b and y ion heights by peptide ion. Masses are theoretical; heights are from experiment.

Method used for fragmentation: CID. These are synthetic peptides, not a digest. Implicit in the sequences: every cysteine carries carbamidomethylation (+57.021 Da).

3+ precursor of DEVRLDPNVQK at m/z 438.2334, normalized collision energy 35
m=147.113 i=10 y1
m=187.624 i=10 y3^2
m=245.077 i=200 b2
m=293.171 i=210 y5^2
m=344.145 i=20 b3
m=350.685 i=20 y6^2
m=364.682 i=150 b6^2
m=374.240 i=20 y3
m=407.227 i=60 y7^2
m=413.209 i=10 b7^2
m=470.230 i=20 b8^2
m=485.277 i=130 y8^2
m=488.283 i=20 y4
m=500.246 i=20 b4
m=519.764 i=20 b9^2
m=534.812 i=999 y9^2
m=583.794 i=20 b10^2
m=585.336 i=220 y5
m=599.333 i=20 y10^2
m=613.330 i=20 b5
m=728.357 i=60 b6

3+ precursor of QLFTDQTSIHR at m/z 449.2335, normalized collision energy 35
m=307.174 i=83 y5^2
m=371.204 i=416 y6^2
m=428.717 i=666 y7^2
m=479.241 i=833 y8^2
m=512.294 i=166 y4
m=552.775 i=999 y9^2

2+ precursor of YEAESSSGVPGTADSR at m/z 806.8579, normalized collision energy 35
m=262.151 i=20 y2
m=293.113 i=20 b2
m=364.150 i=20 b3
m=448.215 i=10 y4
m=493.193 i=20 b4
m=580.225 i=10 b5
m=606.284 i=20 y6
m=625.286 i=10 y13^2
m=660.805 i=60 y14^2
m=667.257 i=20 b6
m=703.337 i=999 y7
m=754.289 i=10 b7
m=859.427 i=80 y9
m=910.379 i=360 b9
m=946.459 i=100 y10
m=1033.491 i=60 y11
m=1120.523 i=70 y12
m=1165.501 i=10 b12
m=1249.566 i=20 y13
m=1320.603 i=20 y14
m=1351.565 i=20 b14

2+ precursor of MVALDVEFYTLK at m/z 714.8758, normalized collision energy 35
m=231.116 i=238 b2
m=260.197 i=190 y2
m=302.153 i=262 b3
m=361.245 i=238 y3
m=400.713 i=119 y6^2
m=415.237 i=238 b4
m=450.247 i=71 y7^2
m=507.761 i=71 y8^2
m=524.308 i=357 y4
m=530.264 i=380 b5
m=564.303 i=214 y9^2
m=599.821 i=214 y10^2
m=629.333 i=452 b6
m=649.356 i=238 y11^2
m=671.376 i=999 y5
m=758.375 i=190 b7
m=800.419 i=476 y6
m=899.487 i=357 y7
m=905.444 i=143 b8
m=1014.514 i=928 y8
m=1068.507 i=166 b9
m=1127.598 i=357 y9
m=1169.555 i=95 b10
m=1198.635 i=999 y10
m=1282.639 i=71 b11
m=1297.704 i=48 y11

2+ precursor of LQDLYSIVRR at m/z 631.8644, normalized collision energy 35
m=242.150 i=50 b2
m=315.706 i=40 y5^2
m=331.220 i=20 y2
m=357.177 i=130 b3
m=397.238 i=50 y6^2
m=430.288 i=30 y3
m=453.780 i=999 y7^2
m=470.261 i=20 b4
m=511.293 i=190 y8^2
m=543.373 i=40 y4
m=575.322 i=80 y9^2
m=720.356 i=20 b6
m=793.468 i=40 y6
m=906.552 i=20 y7
m=1021.579 i=30 y8
m=1088.610 i=140 b9

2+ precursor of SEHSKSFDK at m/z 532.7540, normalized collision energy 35
m=217.082 i=24 b2
m=262.140 i=35 y2
m=285.138 i=12 b5^2
m=354.141 i=94 b3
m=409.208 i=12 y3
m=424.717 i=999 y7^2
m=441.173 i=59 b4
m=459.701 i=94 b8^2
m=489.238 i=71 y8^2
m=496.240 i=165 y4
m=569.268 i=106 b5
m=624.335 i=71 y5
m=656.300 i=24 b6
m=711.367 i=200 y6
m=848.426 i=82 y7
m=918.395 i=223 b8

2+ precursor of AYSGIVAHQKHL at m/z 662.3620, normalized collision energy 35
m=235.108 i=47 b2
m=269.161 i=482 y2
m=322.140 i=24 b3
m=379.161 i=82 b4
m=397.256 i=71 y3
m=400.208 i=24 b8^2
m=416.743 i=47 y7^2
m=464.238 i=212 b9^2
m=473.285 i=59 y8^2
m=492.245 i=223 b5
m=501.796 i=188 y9^2
m=525.314 i=129 y4
m=528.285 i=35 b10^2
m=545.312 i=705 y10^2
m=591.314 i=153 b6
m=596.815 i=717 b11^2
m=626.844 i=176 y11^2
m=733.410 i=623 y6
m=799.410 i=223 b8
m=832.479 i=740 y7
m=927.468 i=200 b9
m=945.563 i=59 y8
m=1002.584 i=82 y9
m=1055.563 i=999 b10
m=1089.616 i=165 y10

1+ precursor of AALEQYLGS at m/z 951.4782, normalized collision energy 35
m=385.208 i=20 b4
m=513.267 i=40 b5
m=567.277 i=50 y5
m=676.330 i=370 b6
m=696.320 i=40 y6
m=789.414 i=999 b7
m=809.404 i=30 y7
m=846.436 i=509 b8

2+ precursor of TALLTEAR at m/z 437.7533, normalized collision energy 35
m=173.092 i=390 b2
m=175.119 i=20 y1
m=246.156 i=100 y2
m=286.176 i=420 b3
m=351.711 i=250 y6^2
m=375.199 i=170 y3
m=387.229 i=10 y7^2
m=399.260 i=410 b4
m=476.246 i=879 y4
m=500.308 i=70 b5
m=589.330 i=719 y5
m=629.350 i=50 b6
m=700.388 i=10 b7
m=702.414 i=999 y6
m=773.452 i=20 y7